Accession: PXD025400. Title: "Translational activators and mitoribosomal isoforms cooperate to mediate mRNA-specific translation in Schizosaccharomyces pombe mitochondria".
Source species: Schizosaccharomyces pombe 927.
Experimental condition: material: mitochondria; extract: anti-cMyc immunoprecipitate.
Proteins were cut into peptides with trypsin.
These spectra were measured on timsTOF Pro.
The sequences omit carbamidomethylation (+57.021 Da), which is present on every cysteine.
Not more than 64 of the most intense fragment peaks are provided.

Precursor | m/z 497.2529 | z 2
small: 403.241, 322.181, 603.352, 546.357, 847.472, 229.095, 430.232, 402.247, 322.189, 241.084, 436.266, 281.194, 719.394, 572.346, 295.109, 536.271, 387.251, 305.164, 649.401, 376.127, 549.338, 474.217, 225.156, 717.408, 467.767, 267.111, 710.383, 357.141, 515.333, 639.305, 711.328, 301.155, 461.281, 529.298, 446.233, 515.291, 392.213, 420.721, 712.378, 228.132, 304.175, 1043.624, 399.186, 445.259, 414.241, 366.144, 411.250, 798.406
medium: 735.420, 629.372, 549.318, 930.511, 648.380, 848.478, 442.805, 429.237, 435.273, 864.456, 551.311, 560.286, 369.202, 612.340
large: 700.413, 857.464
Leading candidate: EESVNIFR
Posterior probability: 99%
Chemical formula: C43H68N12O15
Monoisotopic mass: 992.4927 Da
Backbone bonds with an ion: 6 of 7
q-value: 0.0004
Protein: Lap-Emerin-Man domain protein 2 (lem2, Q10109)
Protein's organism: Schizosaccharomyces pombe
Precursor neutral mass: 992.491 Da
What each peak is: y6 at 735.420; y4 at 549.318; y5 at 648.380; y3 at 435.273; y7 at 864.456; y2 at 322.189; b2-H2O at 241.084; y2-NH3 at 305.164; y6-H2O at 717.408